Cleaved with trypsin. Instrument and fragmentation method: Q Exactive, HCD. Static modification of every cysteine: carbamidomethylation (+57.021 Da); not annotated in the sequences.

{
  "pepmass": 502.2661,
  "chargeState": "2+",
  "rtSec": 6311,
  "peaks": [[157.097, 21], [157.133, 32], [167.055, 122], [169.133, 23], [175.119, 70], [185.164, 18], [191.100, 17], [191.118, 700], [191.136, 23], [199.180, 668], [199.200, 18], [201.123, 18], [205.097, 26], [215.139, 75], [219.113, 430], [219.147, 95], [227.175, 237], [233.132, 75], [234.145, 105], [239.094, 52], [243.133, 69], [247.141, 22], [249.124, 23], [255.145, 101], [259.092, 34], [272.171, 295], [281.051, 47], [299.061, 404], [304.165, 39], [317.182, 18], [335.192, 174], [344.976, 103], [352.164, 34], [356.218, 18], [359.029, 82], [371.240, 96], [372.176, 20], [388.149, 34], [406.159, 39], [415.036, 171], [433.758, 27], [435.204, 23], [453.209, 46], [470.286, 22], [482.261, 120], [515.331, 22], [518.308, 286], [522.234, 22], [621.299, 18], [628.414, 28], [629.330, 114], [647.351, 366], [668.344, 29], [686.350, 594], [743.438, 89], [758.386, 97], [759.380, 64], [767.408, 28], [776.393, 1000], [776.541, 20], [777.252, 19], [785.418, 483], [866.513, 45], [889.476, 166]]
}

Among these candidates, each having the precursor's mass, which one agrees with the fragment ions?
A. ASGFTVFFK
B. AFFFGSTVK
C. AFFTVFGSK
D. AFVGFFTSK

Answer: D
The b and y ions that match come to 0 for A, 2 for B, 3 for C and 7 for D.

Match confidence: 0.99
Interpreted peaks: a2 = 191.118; b2 = 219.113; y2 = 234.145; int(FVG) = 304.165; y3-H2O = 317.182; y3 = 335.192; int(GFF) = 352.164; int(GFFT) = 453.209; y4 = 482.261; y5 = 629.330; y6-H2O = 668.344; y6 = 686.350; y7-H2O = 767.408; y7 = 785.418
Another precursor seems to contribute: LLEEFVPR (2+), giving y1 = 175.119; b2 = 227.175; y2 = 272.171; b3 = 356.218; y3 = 371.240; y4 = 518.308; y5 = 647.351; y6 = 776.393; y7 = 889.476